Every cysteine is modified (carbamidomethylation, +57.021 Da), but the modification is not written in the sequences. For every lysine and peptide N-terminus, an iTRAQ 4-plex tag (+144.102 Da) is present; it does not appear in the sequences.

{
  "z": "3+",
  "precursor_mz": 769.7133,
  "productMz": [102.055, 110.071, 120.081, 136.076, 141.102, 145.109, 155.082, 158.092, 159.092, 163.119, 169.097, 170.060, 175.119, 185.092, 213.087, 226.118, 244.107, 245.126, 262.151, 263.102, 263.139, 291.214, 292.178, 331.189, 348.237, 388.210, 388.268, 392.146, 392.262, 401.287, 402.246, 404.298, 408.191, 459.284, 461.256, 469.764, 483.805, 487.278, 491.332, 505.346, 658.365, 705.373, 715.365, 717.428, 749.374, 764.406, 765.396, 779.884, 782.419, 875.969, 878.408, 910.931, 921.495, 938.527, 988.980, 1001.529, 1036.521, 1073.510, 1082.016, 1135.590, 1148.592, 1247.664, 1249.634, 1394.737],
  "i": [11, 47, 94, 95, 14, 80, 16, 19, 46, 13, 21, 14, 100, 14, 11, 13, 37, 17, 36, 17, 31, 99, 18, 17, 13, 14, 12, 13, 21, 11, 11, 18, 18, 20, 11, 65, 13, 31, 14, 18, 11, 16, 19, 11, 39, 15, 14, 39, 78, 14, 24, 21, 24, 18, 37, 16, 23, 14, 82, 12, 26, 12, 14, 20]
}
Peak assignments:
175.119: y(1)+ +R
262.151: y(2)+ +S
782.419: y(6)+
938.527: y(7)+ +R
469.764: y(7)++
715.365: y(11)++
779.884: y(12)++ +E
910.931: y(14)++ +FD
988.980: y(16)++ +GV
331.189: b(1)+ +W
388.210: b(2)+ +G
487.278: b(3)+ +V
749.374: b(5)+ +FD
158.092: y(1)-NH3+
245.126: y(2)-NH3+
764.406: y(6)-H2O+
765.396: y(6)-NH3+
921.495: y(7)-NH3+
1036.521: y(8)-NH3+
1135.590: y(9)-NH3+
1249.634: y(10)-NH3+
459.284: a(3)+
263.102: int FD
392.146: int FDE
408.191: int PFY
102.055: immonium E
120.081: immonium F
136.076: immonium Y
159.092: immonium W
145.109: tag ion
Best match: WGVFDEYNVDRPFYISR
Match probability: 99%
PTMs: only the fixed ones | Formula: C106[13C]3H151N26[15N]O29 | Precursor mass error: -2.7 ppm | Matched intensity: 59% | Species: Mus musculus | Neutral mass: 2306.118 Da | Stretches of unproven order: F4-D5, Y7-D10, P12-I15

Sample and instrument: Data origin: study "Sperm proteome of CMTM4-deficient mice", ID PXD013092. Sample organism: Mus musculus. Sample conditions: material: sperm; itraq mix: Cmtm4 knockout and wild type. The peptides result from digestion with trypsin. The data come from Q Exactive.